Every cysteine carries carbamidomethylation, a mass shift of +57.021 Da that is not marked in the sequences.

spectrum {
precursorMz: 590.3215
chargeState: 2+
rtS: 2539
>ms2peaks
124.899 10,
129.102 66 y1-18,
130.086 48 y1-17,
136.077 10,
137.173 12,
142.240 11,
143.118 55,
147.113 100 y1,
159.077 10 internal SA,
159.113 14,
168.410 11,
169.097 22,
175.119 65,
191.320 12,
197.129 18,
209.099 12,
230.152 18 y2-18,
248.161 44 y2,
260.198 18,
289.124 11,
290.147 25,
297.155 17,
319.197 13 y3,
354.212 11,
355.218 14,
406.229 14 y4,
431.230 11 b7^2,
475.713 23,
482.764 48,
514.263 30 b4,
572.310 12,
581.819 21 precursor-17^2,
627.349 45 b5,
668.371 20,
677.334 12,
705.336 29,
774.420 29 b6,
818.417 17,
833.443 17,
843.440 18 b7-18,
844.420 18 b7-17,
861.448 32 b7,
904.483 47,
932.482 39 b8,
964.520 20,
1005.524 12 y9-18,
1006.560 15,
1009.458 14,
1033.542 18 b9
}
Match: RVEELFSATK [0.99]
Calculated mass: 1178.6295 Da
Precursor error: -0.9 ppm
Intensity explained: 49%
Bonds covered: 6 of 9
Protein match: VWA domain-containing protein (Rmet_0984, Q1LPQ6)
Protein positions: 249-258
Protein's organism: Cupriavidus metallidurans
Neutral mass: 1178.628 Da

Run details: The sample originates from Cupriavidus metallidurans CH34. Sample conditions: medium: Tris-buffered mineral salt medium with sodium gluconate. The peptides come from proteins digested with trypsin. These are HCD spectra acquired on Orbitrap Exploris 480.